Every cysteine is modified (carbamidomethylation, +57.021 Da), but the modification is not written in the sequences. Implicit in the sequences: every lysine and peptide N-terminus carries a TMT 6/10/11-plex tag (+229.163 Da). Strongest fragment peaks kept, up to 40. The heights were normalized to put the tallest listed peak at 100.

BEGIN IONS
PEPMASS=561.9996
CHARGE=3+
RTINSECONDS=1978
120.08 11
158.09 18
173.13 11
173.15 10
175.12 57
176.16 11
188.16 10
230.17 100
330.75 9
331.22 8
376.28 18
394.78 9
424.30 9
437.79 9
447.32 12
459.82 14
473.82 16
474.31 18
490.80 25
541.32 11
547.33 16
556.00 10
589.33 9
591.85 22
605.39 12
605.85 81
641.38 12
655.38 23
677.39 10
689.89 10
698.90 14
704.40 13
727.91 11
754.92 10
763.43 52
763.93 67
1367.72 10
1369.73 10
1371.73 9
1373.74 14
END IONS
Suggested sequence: TKYETEVSLR - almost certain
Modifications: only the fixed ones
Elemental formula: C69[13C]8H128N16[15N]2O23
Backbone bonds with an ion: 7 of 9
From protein: Keratin, type I cuticular Ha5 (Krt35, Q497I4)
Position in protein: 184-193
Residues whose order the peaks leave open: K2-E4
Peak assignments:
- cleaved tag, 230.17
- b6++, 605.85
- y1+, 175.12
- b4++, 490.80
- b7++, 655.38
- y1-NH3+, 158.09
- y4+, 474.31
- b8++, 698.90
- y6+, 704.40
- b5++, 541.32
- b8-H2O++, 689.89
- parent-H2O+++, 556.00
- y9++, 677.39
- b1+, 331.22

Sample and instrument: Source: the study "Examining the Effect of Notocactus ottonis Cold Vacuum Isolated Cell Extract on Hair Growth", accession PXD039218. Conditions of this sample: organism: Mus musculus; material: skin; treatment: vehicle (propylene glycol, ethanol, water); time: 1 week; fraction: 4. The proteins were cleaved with trypsin. Instrument: Q Exactive, HCD.